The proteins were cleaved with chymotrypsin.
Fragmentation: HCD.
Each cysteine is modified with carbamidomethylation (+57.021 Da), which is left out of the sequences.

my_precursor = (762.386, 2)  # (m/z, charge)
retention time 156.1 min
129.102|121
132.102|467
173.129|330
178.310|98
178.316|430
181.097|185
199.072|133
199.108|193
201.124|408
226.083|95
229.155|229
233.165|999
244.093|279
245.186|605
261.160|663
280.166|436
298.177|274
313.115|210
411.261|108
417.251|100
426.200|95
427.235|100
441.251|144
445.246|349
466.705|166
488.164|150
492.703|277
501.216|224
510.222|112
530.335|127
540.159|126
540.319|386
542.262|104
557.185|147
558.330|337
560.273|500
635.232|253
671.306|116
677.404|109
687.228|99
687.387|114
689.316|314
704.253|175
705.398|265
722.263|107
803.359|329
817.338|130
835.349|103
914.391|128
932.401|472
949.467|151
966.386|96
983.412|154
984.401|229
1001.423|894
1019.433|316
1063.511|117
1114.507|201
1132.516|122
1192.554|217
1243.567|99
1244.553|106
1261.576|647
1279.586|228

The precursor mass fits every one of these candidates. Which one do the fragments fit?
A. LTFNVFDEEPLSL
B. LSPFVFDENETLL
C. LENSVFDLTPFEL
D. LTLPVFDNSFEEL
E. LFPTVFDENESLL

Best fit: E
Looking at matched b and y ions, we get 3 for A, 6 for B, 1 for C, 1 for D and 9 for E.

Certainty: almost certain
Fragment ions:
a2: 233.165
b2: 261.160
b11-H2O: 1261.576
y2: 245.186
int PTVFD: 560.273
y1: 132.102
int PTV-H2O: 280.166
b5-H2O: 540.319
int FPTV: 445.246
b5: 558.330
int PTVFDE: 689.316
int PTV: 298.177
b6: 705.398
b11: 1279.586
b10: 1192.554
b8: 949.467
int DENE: 488.164
b4-H2O: 441.251
a5: 530.335
b9: 1063.511
b6-H2O: 687.387
a6: 677.404